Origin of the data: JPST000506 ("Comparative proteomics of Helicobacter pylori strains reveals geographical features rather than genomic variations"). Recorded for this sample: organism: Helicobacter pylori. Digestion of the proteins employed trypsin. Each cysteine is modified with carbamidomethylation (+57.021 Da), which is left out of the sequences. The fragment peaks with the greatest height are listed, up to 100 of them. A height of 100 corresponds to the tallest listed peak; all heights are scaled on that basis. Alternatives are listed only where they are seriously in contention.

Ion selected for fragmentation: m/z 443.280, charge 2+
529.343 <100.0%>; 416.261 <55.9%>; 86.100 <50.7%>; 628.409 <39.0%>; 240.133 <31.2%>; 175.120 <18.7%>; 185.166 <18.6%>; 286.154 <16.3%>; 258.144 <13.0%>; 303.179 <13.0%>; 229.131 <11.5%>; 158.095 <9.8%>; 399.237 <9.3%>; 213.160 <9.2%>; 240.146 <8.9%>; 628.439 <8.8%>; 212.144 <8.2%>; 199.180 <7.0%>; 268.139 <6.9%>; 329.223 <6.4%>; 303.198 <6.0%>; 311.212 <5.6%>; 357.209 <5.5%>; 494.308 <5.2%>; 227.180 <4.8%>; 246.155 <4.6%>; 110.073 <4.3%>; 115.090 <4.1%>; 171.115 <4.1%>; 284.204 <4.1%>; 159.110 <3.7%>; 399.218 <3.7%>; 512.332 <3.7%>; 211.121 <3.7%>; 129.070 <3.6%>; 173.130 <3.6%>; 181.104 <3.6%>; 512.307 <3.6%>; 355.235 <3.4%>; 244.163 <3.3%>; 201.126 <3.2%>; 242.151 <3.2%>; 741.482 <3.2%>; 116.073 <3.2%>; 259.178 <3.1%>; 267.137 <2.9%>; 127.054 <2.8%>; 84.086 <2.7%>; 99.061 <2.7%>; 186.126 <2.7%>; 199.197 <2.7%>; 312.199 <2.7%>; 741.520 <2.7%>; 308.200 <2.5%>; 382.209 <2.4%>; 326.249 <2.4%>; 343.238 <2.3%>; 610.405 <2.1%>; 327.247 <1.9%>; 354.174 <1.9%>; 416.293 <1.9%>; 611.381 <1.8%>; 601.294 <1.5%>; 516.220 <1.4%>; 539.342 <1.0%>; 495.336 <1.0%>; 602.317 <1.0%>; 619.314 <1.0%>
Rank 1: GSLVIIGAR, 50%; alternatively GSLVILGAR, 50%
Leucine and isoleucine cannot be told apart here.
Neutral mass: 884.545 Da
Ions assigned for the leading candidate: 529.34 -> y5+ | 416.26 -> y4+ | 628.41 -> y6+ | 240.13 -> b3-H2O+ | 175.12 -> y1+ | 185.17 -> internal-LV-CO | 286.15 -> y3-NH3+ | 258.14 -> b3+ | 303.18 -> y3+ | 229.13 -> y2-NH3+ | 158.10 -> y1-NH3+ | 399.24 -> y4-NH3+ | 213.16 -> internal-LV | 357.21 -> b4+ | 246.16 -> y2+ | 355.24 -> internal-IIGA | 242.15 -> internal-IGA | 611.38 -> y6-NH3+